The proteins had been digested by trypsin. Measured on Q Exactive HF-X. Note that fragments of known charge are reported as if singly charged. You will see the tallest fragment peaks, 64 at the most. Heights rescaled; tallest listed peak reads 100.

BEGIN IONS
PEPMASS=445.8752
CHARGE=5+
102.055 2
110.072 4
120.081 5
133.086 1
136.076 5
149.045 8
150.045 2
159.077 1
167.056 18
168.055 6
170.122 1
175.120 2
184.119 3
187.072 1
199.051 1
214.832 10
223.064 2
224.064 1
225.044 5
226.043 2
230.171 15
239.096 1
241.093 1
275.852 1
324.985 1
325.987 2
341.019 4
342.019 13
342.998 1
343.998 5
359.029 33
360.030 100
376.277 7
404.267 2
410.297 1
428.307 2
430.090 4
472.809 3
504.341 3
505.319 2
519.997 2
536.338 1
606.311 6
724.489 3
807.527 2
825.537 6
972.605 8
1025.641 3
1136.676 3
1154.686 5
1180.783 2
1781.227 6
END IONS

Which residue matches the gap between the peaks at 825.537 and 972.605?
A gap of 147.068 fits phenylalanine (F), residue mass 147.068.

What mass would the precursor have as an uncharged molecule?
The neutral mass is 2224.340 Da, from (m/z − 1.00728) × 5.

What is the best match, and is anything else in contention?
  [+229.1629]-HK[+229.1629]TFVEK[+229.1629]YEK[+229.1629] (99%)

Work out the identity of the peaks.
m/z 376.277: y1
m/z 505.319: y2
m/z 1025.641: y4
m/z 1154.686: y5
m/z 184.119: b1^2
m/z 724.489: b2
m/z 825.537: b3
m/z 275.852: b3^3
m/z 972.605: b4
m/z 536.338: b5^2
m/z 519.997: b7^3
m/z 1136.676: y5-18
m/z 807.527: b3-18
m/z 404.267: b3-18^2
m/z 102.055: imm E
m/z 110.072: imm H
m/z 120.081: imm F
m/z 136.076: imm Y
m/z 230.171: cleaved tag

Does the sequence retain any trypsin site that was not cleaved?
The missed-cleavage count is 2, with no cut after K2 and K7.